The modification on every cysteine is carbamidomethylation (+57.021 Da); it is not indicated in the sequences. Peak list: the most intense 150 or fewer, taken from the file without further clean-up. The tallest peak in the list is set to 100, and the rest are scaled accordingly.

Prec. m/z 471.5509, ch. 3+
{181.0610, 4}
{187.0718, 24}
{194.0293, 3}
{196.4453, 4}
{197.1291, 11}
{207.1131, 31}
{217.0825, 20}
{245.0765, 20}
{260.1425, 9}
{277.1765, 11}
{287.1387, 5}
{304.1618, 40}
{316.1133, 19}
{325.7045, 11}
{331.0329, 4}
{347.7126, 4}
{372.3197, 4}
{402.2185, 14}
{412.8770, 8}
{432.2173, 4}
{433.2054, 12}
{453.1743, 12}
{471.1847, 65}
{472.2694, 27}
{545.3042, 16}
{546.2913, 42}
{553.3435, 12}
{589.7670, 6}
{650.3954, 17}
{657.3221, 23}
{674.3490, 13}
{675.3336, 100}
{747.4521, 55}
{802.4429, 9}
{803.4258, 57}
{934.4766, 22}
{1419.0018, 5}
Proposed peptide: YADEMKEIQ[+0.9840]ER
How sure: 98%
Chemical formula: C59H93N15O23S; Calculated monoisotopic mass: 1411.6289 Da; Cleavages seen: 7 of 10; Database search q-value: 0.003; Neutral mass: 1411.631 Da
Peak identities:
mz,ion
675.3336,y5
803.4258,y6
546.2913,y4
304.1618,y2
207.1131,a2
187.0718,int(AD)
657.3221,y5-H2O
934.4766,y7
217.0825,int(DE-CO)
245.0765,int(DE)
316.1133,int(ADE)
402.2185,y6 2+
433.2054,y3
260.1425,int(MK)
589.7670,y9 2+
287.1387,y2-NH3

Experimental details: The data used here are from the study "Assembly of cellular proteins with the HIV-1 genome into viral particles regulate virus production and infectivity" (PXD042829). Organism of origin: Homo sapiens. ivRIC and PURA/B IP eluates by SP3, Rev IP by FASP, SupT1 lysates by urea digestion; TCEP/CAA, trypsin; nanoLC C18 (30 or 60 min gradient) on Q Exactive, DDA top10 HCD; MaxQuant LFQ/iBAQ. Recorded for this sample: strain: Jurkat Flp-In T-REx; material: GFP-trap immunoprecipitate from cell lysate. Digestion protease: trypsin. Mass spectrometer used: Q Exactive. Processing: isotope clusters collapsed and converted to charge 1; other peaks left as measured.